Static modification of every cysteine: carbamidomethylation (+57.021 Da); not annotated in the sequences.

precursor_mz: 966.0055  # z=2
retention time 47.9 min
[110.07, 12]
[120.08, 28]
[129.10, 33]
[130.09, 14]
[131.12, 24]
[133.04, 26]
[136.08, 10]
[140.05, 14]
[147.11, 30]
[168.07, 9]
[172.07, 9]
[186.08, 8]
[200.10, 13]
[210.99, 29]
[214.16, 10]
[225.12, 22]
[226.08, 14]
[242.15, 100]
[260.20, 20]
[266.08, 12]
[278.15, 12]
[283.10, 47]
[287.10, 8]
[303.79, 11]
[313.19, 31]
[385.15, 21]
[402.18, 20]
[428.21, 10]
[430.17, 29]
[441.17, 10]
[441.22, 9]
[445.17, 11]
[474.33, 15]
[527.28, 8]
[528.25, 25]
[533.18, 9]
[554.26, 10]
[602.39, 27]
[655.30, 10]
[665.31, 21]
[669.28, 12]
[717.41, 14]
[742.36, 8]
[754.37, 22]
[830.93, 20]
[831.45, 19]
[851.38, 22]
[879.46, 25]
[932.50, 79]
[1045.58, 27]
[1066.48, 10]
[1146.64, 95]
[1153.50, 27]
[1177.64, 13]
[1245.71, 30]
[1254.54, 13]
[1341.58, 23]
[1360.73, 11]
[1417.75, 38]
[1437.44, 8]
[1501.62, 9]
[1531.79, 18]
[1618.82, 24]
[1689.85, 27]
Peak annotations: 147.11 is y1 +K; 260.20 is y2 +L; 474.33 is y4 +TI; 602.39 is y6 +GA; 717.41 is y7 +D; 831.45 is y8 +N; 932.50 is y9 +T; 1045.58 is y10 +I; 1146.64 is y11 +T; 1245.71 is y12 +V; 1360.73 is y13 +D; 1417.75 is y14 +G; 1531.79 is y15 +N; 1618.82 is y16 +S; 1689.85 is y17 +A; 242.15 is b2 +IQ; 313.19 is b3 +A; 129.10 is y1-H2O; 130.09 is y1-NH3; 225.12 is b2-NH3; 554.26 is b6-NH3; 669.28 is b7-NH3; 214.16 is a2; 172.07 is int(NG); 200.10 is int(QA); 287.10 is int(NGD)
First choice: IQASNGDVTITNDGATILK [99%]
Modified residues: none; Calculated mass: 1930.0007 Da; Intensity explained: 54%; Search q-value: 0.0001; Protein: T-complex protein 1 subunit delta (LOC116287567, A0A6P8HBP9); Location: 58-76; Specificity: one end was not made by the enzyme

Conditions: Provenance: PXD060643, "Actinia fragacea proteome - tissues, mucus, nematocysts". Organism: Actinia fragacea. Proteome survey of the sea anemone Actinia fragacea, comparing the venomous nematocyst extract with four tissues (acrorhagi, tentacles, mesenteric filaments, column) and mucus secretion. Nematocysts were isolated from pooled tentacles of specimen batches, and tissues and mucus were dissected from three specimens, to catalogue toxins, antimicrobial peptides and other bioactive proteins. The sample: extract: SDT buffer protein extract, trypsin digest. The peptides come from proteins digested with trypsin. Instrument and fragmentation method: Q Exactive HF, HCD.